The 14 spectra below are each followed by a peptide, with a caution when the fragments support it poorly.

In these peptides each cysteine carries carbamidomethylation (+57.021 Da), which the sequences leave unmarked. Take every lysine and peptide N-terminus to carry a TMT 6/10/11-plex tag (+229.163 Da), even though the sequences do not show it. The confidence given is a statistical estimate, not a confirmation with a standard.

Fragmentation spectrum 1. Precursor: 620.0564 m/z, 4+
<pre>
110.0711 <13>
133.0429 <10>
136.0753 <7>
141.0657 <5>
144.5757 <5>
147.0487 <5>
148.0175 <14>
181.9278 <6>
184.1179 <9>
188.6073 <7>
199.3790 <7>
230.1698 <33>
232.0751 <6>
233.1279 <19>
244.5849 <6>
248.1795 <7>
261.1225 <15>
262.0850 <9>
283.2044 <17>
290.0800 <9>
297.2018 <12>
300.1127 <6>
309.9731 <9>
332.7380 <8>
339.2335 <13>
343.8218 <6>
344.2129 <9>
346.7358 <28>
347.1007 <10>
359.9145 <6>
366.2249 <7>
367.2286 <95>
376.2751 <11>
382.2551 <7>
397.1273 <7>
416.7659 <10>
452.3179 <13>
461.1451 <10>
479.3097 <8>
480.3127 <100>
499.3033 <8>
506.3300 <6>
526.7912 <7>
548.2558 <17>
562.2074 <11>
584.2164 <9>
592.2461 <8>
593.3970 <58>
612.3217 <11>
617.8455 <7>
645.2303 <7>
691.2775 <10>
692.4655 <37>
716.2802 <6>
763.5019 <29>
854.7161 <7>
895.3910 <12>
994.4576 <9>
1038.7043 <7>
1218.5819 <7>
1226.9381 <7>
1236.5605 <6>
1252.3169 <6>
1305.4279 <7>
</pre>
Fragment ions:
480.3127: b2
367.2286: b1
593.3970: b3
692.4655: b4
230.1698: cleaved tag
763.5019: b5
346.7358: b4 2+
233.1279: internal PY-CO
261.1225: internal PY
110.0711: imm H
339.2335: a1
452.3179: a2
297.2018: b3 2+
895.3910: y8
612.3217: b9 2+
562.2074: y5
691.2775: internal PVHFD[Cation:Al]A
133.0429: imm C(cam)
347.1007: internal CEG
461.1451: internal CEGN
994.4576: y9
184.1179: b1 2+
262.0850: internal CE-CO
290.0800: internal CE
397.1273: y4-H2O
526.7912: b7 2+
382.2551: b5 2+
136.0753: imm Y
1236.5605: y11-H2O
232.0751: internal AC
Possible peptides:
1) HIIVACEGNPYVPVHFDASV with an aluminium ion in place of three protons (+23.958 Da) (unlocalised) [strong, 90%]

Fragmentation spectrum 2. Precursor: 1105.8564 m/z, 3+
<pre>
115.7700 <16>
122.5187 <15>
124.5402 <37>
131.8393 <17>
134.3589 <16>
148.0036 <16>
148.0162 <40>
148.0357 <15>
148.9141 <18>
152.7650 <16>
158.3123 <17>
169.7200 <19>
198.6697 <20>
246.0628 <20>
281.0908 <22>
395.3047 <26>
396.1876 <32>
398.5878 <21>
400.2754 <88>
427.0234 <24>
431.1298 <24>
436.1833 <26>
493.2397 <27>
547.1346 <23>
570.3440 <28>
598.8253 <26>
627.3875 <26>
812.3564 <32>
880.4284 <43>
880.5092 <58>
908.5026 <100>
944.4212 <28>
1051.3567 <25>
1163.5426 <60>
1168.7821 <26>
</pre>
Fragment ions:
908.5026: b8
400.2754: b2
880.5092: a8
880.4284: y10-CH4SO
396.1876: internal P[Oxidation]GPQ
812.3564: y17 2+
944.4212: y10
570.3440: b4
493.2397: internal PGAP[Oxidation]GP
Possible peptides:
1) GLP[Oxidation]GP[Oxidation]PGAP[Oxidation]GPQGFQGPPGEP[Oxidation]GEP[Oxidation]GGSGPM[Oxidation]GPR [very weak, 10%]
2) GLP[Oxidation]GP[Oxidation]PGAP[Oxidation]GPQGFQGPP[Oxidation]GEPGEP[Oxidation]GGSGPM[Oxidation]GPR [very weak, 10%]
3) GLP[Oxidation]GPP[Oxidation]GAP[Oxidation]GPQGFQGP[Oxidation]PGEPGEP[Oxidation]GGSGPM[Oxidation]GPR [very weak, 10%]
4) something unlisted [moderate, 70%]

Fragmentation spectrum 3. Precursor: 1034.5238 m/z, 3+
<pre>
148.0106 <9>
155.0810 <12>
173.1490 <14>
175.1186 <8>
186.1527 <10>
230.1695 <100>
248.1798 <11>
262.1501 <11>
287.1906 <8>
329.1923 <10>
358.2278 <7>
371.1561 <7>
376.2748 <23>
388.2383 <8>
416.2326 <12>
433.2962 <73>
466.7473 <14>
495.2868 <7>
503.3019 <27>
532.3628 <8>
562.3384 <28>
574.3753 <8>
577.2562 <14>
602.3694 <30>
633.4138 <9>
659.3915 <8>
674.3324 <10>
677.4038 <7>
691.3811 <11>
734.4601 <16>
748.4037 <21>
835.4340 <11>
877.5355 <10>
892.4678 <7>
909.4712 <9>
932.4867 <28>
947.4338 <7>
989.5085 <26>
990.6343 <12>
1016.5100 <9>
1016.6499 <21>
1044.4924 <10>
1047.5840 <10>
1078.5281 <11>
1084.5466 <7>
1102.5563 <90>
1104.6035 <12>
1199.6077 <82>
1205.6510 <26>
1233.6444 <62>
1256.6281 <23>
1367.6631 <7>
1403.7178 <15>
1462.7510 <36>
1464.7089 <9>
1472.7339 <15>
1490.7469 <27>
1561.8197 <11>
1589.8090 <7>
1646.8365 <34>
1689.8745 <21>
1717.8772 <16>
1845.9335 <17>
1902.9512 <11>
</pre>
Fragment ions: nothing assigned
Possible peptides: no peptide assigned

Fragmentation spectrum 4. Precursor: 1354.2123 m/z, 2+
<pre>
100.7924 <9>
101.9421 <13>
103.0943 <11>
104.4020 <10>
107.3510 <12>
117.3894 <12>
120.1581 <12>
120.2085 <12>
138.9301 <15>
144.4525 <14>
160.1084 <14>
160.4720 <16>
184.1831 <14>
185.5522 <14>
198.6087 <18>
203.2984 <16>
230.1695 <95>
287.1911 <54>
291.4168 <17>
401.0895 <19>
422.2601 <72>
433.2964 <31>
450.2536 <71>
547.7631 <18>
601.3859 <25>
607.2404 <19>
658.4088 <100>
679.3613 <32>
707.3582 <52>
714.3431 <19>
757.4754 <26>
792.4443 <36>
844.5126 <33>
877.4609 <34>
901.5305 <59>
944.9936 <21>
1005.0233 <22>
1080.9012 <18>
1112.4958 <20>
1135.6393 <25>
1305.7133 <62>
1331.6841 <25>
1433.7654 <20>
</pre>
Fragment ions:
658.4088: y5
230.1695: cleaved tag
422.2601: a2
450.2536: b2
1305.7133: y12
901.5305: y8
287.1911: b1
707.3582: b5
877.4609: b7
844.5126: y7
679.3613: a5
433.2964: y2
757.4754: y6
1331.6841: b13
1135.6393: y10
601.3859: y4
1433.7654: y14
Possible peptides:
1) GYP[Oxidation]GSIGPTGAAGAP[Oxidation]GPHGSVGPAGK [moderate, 70%]
2) something unlisted [very weak, 30%]

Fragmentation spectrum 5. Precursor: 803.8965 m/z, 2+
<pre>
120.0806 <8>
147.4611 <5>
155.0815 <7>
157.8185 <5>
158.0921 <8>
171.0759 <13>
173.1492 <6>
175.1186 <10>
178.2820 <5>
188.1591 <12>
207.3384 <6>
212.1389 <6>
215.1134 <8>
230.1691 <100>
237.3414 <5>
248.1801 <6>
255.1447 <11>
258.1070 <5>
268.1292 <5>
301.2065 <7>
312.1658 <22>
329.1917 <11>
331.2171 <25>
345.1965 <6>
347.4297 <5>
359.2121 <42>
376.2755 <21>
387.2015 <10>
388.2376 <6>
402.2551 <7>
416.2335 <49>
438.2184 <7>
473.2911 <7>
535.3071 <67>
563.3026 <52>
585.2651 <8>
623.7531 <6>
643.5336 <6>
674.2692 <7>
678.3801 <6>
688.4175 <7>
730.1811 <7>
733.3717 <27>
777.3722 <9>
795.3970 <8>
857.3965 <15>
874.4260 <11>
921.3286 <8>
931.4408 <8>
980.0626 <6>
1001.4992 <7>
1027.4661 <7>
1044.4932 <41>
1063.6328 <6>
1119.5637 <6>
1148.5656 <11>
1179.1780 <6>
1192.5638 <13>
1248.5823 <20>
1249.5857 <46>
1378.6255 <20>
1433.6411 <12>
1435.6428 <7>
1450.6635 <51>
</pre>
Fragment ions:
230.1691: cleaved tag
535.3071: a3
563.3026: b3
416.2335: b2
359.2121: b1
1044.4932: y10
733.3717: b5
331.2171: a1
312.1658: y3-NH3
1248.5823: y12
857.3965: y8-NH3
171.0759: internal P[Oxidation]G
255.1447: y2-NH3
329.1917: y3
874.4260: y8
175.1186: y1
777.3722: y7
158.0921: y1-NH3
585.2651: internal P[Oxidation]GPP[Oxidation]GF
931.4408: y9
120.0806: imm F
1027.4661: y10-NH3
155.0815: internal GP
388.2376: a2
268.1292: internal P[Oxidation]GP
Possible peptides:
1) EGFP[Oxidation]GPP[Oxidation]GFMGPR [moderate, 65%]
2) EGFP[Oxidation]GPPGFM[Oxidation]GPR [very weak, 5%]
3) something unlisted [very weak, 30%]

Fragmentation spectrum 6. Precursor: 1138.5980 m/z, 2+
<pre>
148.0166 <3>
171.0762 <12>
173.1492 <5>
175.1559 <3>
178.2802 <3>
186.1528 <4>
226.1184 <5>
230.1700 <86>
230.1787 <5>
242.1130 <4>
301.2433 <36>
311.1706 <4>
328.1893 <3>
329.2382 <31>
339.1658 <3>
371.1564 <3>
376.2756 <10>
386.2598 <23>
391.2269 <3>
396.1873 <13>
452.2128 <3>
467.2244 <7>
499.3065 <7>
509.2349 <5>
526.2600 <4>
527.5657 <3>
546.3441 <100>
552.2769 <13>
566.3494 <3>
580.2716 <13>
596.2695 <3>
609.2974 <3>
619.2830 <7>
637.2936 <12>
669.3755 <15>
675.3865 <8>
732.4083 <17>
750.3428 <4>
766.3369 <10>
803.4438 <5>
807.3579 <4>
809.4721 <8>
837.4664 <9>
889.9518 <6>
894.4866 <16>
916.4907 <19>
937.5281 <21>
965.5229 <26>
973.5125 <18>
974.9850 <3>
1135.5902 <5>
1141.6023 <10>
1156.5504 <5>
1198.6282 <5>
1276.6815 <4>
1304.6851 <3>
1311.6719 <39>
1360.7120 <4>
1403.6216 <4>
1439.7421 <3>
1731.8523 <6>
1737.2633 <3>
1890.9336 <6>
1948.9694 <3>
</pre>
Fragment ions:
546.3441: y3
230.1700: cleaved tag
1311.6719: y12
301.2433: a1
329.2382: b1
965.5229: b9
386.2598: b2
937.5281: a9
916.4907: y7
973.5125: y8
732.4083: y5
894.4866: b8
669.3755: b5
396.1873: internal P[Oxidation]GPAG
171.0762: internal GP[Oxidation]
376.2756: y1
1141.6023: y10
837.4664: b7
809.4721: a7
675.3865: y4
499.3065: b3
467.2244: internal P[Oxidation]GPAGA
1890.9336: y19
509.2349: internal P[Oxidation]P[Oxidation]GPAG
226.1184: internal GPA
803.4438: y6
1198.6282: y11
1135.5902: b11
242.1130: internal GAP[Oxidation]
1360.7120: b14
452.2128: internal P[Oxidation]P[Oxidation]GPA
1439.7421: y14
339.1658: internal P[Oxidation]GPA
371.1564: internal P[Oxidation]AGE
Possible peptides:
1) VGP[Oxidation]P[Oxidation]GPAGAP[Oxidation]GPAGP[Oxidation]AGEP[Oxidation]GK [moderate, 75%]
2) something unlisted [very weak, 25%]

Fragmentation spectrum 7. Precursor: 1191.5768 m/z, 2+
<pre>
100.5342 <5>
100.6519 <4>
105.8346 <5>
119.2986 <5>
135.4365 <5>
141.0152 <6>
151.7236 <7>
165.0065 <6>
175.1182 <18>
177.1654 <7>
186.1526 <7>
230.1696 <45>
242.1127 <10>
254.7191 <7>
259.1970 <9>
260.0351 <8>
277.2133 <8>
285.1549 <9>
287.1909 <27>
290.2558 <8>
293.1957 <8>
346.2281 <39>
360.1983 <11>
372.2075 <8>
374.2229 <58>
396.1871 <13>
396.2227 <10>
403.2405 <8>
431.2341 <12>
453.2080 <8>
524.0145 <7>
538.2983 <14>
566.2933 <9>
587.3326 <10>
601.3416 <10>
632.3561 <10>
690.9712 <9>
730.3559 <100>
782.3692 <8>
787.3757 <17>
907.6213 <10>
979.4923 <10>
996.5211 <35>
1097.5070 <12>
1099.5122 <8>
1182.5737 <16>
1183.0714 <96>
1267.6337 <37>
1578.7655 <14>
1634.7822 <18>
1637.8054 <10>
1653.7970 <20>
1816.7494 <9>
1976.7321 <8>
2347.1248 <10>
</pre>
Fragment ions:
730.3559: b6
1183.0714: prec-NH3 2+
374.2229: b2
230.1696: cleaved tag
346.2281: a2
1267.6337: y13
996.5211: y10
287.1909: b1
175.1182: y1
1634.7822: y18-H2O
787.3757: b7
1182.5737: prec-H2O 2+
396.1871: internal P[Oxidation]GPQ
431.2341: y4
1097.5070: b11-H2O
360.1983: y3
601.3416: y6
242.1127: internal P[Oxidation]GA
396.2227: internal PQGI
979.4923: y10-NH3
259.1970: a1
566.2933: internal P[Oxidation]GPQGI
453.2080: internal P[Oxidation]GPQG
Possible peptides:
1) GSP[Oxidation]GADGP[Oxidation]AGSP[Oxidation]GTP[Oxidation]GPQGIAGQR [very weak, 35%]
2) something unlisted [moderate, 65%]

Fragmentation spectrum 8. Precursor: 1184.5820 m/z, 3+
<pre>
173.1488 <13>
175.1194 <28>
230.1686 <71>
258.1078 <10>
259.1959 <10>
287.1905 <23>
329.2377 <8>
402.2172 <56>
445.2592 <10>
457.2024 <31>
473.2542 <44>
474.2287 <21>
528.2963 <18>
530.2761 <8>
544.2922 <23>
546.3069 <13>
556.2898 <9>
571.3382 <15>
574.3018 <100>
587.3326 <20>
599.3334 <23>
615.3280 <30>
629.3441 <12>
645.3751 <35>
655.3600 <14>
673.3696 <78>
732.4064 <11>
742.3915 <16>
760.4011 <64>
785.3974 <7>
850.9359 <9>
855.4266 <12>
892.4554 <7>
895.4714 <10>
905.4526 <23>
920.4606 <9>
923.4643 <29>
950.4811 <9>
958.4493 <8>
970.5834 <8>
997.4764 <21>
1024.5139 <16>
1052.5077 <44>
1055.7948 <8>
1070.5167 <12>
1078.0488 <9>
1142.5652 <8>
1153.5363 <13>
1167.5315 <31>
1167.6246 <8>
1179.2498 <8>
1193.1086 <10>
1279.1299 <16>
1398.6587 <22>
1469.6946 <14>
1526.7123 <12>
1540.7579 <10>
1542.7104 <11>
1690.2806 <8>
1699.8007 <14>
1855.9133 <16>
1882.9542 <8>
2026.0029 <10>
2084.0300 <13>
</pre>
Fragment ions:
230.1686: cleaved tag
1052.5077: y12-H2O
457.2024: y4-NH3
615.3280: b5
175.1194: y1
287.1905: b1
544.2922: b4
1398.6587: y16
474.2287: y4
587.3326: a5
1855.9133: b16
1469.6946: y17
1070.5167: y12
1526.7123: y18
855.4266: y9
259.1959: a1
2026.0029: b18
258.1078: internal P[Oxidation]SG
785.3974: b7
Possible peptides:
1) GP[Oxidation]SGAP[Oxidation]GP[Oxidation]DGNKGEAGAVGAP[Oxidation]GSAGASGPGGLP[Oxidation]GER [very weak, 15%]
2) GP[Oxidation]SGAP[Oxidation]GPDGNKGEAGAVGAP[Oxidation]GSAGASGP[Oxidation]GGLP[Oxidation]GER [very weak, 10%]
3) something unlisted [moderate, 75%]

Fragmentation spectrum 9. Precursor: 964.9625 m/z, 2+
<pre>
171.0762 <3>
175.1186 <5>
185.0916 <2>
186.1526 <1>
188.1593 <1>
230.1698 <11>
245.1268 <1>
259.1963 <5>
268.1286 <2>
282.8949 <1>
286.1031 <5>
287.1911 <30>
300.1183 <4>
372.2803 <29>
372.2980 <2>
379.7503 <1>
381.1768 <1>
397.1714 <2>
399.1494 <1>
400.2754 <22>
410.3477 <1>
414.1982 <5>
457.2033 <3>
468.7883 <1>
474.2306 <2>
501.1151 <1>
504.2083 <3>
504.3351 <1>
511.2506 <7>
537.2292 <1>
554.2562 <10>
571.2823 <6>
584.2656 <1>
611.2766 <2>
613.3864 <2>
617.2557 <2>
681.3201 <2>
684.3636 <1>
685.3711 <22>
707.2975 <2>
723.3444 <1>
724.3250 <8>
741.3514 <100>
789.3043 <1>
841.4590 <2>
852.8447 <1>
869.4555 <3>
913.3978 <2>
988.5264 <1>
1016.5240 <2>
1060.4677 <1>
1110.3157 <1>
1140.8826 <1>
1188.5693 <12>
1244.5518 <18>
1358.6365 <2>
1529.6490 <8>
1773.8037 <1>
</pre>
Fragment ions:
741.3514: y7
287.1911: b1
372.2803: a2
400.2754: b2
685.3711: b5
1244.5518: y12
1188.5693: b10
230.1698: cleaved tag
554.2562: y5-NH3
724.3250: y7-NH3
1529.6490: y15
571.2823: y5
286.1031: internal P[Oxidation]GD
175.1186: y1
259.1963: a1
300.1183: internal DP[Oxidation]A
171.0762: internal P[Oxidation]G
869.4555: b7
457.2033: y9 2+
504.2083: internal P[Oxidation]AFGD
397.1714: internal PP[Oxidation]GE
474.2306: y4
1358.6365: b12
268.1286: internal P[Oxidation]GP
841.4590: a7
611.2766: y6-NH3
185.0916: internal P[Oxidation]A
617.2557: internal P[Oxidation]GDP[Oxidation]AF
913.3978: y9
1016.5240: b8
988.5264: a8
399.1494: internal P[Oxidation]GDP[Oxidation]
723.3444: y7-H2O
1060.4677: y10
381.1768: internal P[Oxidation]GPP[Oxidation]
Possible peptides:
1) GIP[Oxidation]GDP[Oxidation]AFGDP[Oxidation]GPP[Oxidation]GER [moderate, 70%]
2) something unlisted [very weak, 30%]

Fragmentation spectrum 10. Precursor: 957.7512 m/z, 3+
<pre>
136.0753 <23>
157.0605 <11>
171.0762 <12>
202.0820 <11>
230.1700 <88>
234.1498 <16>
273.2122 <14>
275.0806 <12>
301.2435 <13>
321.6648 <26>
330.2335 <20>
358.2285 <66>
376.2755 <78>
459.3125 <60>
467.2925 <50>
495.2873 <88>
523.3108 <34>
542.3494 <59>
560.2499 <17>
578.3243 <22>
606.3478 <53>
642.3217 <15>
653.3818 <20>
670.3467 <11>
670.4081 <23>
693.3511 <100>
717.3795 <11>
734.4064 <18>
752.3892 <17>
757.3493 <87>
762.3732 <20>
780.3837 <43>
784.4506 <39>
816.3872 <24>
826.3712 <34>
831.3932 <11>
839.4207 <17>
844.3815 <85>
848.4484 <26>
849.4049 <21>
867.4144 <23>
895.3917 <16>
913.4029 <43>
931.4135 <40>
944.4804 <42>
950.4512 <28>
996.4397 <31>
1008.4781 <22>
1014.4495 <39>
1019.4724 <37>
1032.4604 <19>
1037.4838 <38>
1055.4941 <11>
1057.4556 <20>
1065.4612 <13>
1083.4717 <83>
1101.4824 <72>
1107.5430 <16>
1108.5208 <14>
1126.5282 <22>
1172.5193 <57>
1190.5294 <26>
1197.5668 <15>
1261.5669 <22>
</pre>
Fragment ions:
693.3511: b4-CH4SO
230.1700: cleaved tag
495.2873: b2
757.3493: b4
844.3815: b5
376.2755: y1
1101.4824: b8-H2O
358.2285: b1
1172.5193: b9-H2O
467.2925: a2
780.3837: b5-CH4SO
913.4029: b6-H2O
931.4135: b6
826.3712: b5-H2O
321.6648: b3 2+
1190.5294: b9
816.3872: a5
136.0753: imm Y
867.4144: b6-CH4SO
1261.5669: b10
578.3243: b3-CH4SO
1126.5282: b9-CH4SO
330.2335: a1
1032.4604: b7
560.2499: b8 2+
642.3217: b3
1197.5668: b10-CH4SO
275.0806: internal CN
1055.4941: b8-CH4SO
202.0820: internal SN
670.3467: y3
Possible peptides:
1) QHM[Oxidation]DSSTSAASSSNYCNQMM[Dioxidation]K [weak, 45%]
2) QHM[Oxidation]DSSTSAASSSNYCNQM[Dioxidation]MK [weak, 45%]

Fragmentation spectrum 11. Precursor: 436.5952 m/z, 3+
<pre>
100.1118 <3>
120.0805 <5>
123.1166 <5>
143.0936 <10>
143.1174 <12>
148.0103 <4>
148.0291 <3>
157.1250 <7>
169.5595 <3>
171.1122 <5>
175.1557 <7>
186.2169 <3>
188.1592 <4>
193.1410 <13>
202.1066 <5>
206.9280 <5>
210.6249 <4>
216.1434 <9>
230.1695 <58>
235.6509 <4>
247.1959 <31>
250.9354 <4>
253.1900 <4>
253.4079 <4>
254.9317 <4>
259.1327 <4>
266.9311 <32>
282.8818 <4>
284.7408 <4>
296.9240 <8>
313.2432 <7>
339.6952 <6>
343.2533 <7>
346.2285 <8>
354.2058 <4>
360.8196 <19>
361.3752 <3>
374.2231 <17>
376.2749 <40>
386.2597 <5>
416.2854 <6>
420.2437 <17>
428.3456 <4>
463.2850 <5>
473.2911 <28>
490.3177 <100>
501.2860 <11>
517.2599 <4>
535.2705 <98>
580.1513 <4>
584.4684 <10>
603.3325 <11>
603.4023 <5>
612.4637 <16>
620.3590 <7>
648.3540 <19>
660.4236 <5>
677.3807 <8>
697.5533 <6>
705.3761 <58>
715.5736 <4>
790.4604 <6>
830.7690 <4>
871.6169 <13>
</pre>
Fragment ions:
490.3177: y2
535.2705: b2
705.3761: b4
230.1695: cleaved tag
376.2749: y1
473.2911: y2-NH3
648.3540: b3
420.2437: b1
143.1174: internal LG-CO
677.3807: a4
620.3590: a3
171.1122: internal LG
660.4236: y4
603.4023: y3
517.2599: b2-H2O
Possible peptides:
1) W[Trp->Kynurenin]DLGLNK [strong, 90%]
Molecular formula: C54[13C]8H100N12[15N]2O16

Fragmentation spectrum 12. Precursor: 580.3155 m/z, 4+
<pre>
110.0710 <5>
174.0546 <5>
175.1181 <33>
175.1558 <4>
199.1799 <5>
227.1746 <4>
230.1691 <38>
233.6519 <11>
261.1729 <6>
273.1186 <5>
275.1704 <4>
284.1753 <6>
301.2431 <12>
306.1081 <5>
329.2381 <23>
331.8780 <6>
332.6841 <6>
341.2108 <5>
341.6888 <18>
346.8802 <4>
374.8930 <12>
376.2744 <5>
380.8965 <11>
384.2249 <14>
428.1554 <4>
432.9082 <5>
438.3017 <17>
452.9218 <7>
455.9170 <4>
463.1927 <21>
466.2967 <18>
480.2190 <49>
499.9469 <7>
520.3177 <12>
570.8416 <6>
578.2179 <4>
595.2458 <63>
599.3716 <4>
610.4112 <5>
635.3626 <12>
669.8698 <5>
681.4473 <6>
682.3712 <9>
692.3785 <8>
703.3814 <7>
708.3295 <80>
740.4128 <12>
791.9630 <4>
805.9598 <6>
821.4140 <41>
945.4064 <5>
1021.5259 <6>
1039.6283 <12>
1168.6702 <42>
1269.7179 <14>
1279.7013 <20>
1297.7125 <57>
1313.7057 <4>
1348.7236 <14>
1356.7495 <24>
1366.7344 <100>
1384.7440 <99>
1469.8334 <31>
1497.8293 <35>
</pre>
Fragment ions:
1366.7344: b8-H2O
1384.7440: b8
708.3295: y5
595.2458: y4
1297.7125: b7
480.2190: y3
1168.6702: b6
821.4140: y6
230.1691: cleaved tag
1497.8293: b9
175.1181: y1
1469.8334: a9
1356.7495: a8
329.2381: b1
463.1927: y3-NH3
1279.7013: b7-H2O
341.6888: b4 2+
466.2967: b2
438.3017: a2
1269.7179: a7
520.3177: b5 2+
740.4128: b9-H2O 2+
301.2431: a1
1039.6283: b5
233.6519: b2 2+
682.3712: b4
703.3814: internal TDKE
499.9469: b9 3+
332.6841: b4-H2O 2+
284.1753: b3 2+
805.9598: b10 2+
1021.5259: y8
199.1799: internal LL-CO
273.1186: y2-NH3
306.1081: internal DW[Trp->Kynurenin]
110.0710: imm H
275.1704: b3-H2O 2+
578.2179: y4-NH3
227.1746: internal LL
Possible peptides:
1) VHTDKEESLLLDW[Trp->Kynurenin]DR [strong, 90%]
Molecular formula: C96[13C]8H166N24[15N]2O33

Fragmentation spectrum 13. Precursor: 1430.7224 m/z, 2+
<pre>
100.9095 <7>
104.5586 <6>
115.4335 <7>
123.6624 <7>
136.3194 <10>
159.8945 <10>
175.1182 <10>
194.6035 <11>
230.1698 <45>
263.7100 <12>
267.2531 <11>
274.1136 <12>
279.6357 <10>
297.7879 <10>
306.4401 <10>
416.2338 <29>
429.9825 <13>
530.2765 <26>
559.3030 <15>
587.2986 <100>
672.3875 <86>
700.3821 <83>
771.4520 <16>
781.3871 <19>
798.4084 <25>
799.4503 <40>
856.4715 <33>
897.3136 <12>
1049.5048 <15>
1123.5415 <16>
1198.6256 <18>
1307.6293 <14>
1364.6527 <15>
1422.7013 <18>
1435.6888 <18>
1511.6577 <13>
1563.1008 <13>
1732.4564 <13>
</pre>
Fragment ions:
587.2986: b4
672.3875: a5
700.3821: b5
230.1698: cleaved tag
799.4503: b6
856.4715: b7
416.2338: b2
530.2765: b3
798.4084: y8
781.3871: y8-NH3
1198.6256: b11
1435.6888: y16
771.4520: a6
1123.5415: y12
1049.5048: y11-NH3
559.3030: a4
1364.6527: y15
1307.6293: y14
175.1182: y1
Possible peptides:
1) GENGIVGPTGSVGAAGPSGPNGP[Oxidation]P[Oxidation]GPVGSR [very weak, 20%]
2) GENGIVGPTGSVGAAGPSGPNGPP[Oxidation]GP[Oxidation]VGSR [very weak, 20%]
3) something unlisted [weak, 60%]

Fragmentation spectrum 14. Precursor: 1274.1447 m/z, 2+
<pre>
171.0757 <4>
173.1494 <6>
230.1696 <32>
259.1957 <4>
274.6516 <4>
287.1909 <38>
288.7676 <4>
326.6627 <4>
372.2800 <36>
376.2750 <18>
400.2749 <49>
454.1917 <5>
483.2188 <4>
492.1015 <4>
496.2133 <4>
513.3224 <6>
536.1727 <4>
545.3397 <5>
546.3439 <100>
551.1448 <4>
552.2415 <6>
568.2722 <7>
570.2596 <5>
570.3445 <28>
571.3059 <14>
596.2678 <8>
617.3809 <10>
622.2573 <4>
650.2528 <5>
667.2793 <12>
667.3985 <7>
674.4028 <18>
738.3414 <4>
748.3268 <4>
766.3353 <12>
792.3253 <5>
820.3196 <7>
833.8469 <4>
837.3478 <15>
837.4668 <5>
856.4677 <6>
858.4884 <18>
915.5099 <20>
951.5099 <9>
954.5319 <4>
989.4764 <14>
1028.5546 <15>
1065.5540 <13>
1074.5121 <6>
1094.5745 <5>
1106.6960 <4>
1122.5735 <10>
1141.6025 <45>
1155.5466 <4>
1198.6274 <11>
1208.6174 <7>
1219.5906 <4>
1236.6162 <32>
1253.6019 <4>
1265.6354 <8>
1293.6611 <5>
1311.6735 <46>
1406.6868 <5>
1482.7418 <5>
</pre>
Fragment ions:
546.3439: y3
400.2749: b2
1311.6735: y12
1141.6025: y10
287.1909: b1
372.2800: a2
230.1696: cleaved tag
1236.6162: b11
570.3445: b4
915.5099: y8
858.4884: y7
376.2750: y1
674.4028: y5
1028.5546: y9
989.4764: y19 2+
1065.5540: b9
1198.6274: y11
1122.5735: b10
617.3809: y4
951.5099: b8
1265.6354: prec-NH3 2+
667.3985: b5
1208.6174: a11
1074.5121: y21 2+
552.2415: internal P[Oxidation]GPP[Oxidation]GN
513.3224: b3
1482.7418: y14
837.4668: b7
1094.5745: a10
1406.6868: b13
1293.6611: y12-H2O
454.1917: internal P[Oxidation]GP[Oxidation]P[Oxidation]G
1219.5906: b11-NH3
171.0757: internal P[Oxidation]G
496.2133: internal PP[Oxidation]GNN
483.2188: internal P[Oxidation]GPSGA
259.1957: a1
Possible peptides:
1) GLP[Oxidation]GPP[Oxidation]GNNGNP[Oxidation]GP[Oxidation]P[Oxidation]GPSGAP[Oxidation]GK [moderate, 75%]
2) something unlisted [very weak, 25%]

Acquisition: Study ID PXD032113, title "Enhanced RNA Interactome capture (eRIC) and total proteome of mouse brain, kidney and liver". The sample was sourced from Mus musculus. Organ cryosections UV-crosslinked (254 nm) or not, lysed, poly(A) RNPs captured on LNA2.T beads and RNase-eluted; SP3 digestion, TMT10plex labelling, high-pH fractionation; nano-LC C18 on Orbitrap Fusion Lumos, positive DDA. The digest was prepared with trypsin. Note that the instrument was Orbitrap Fusion Lumos.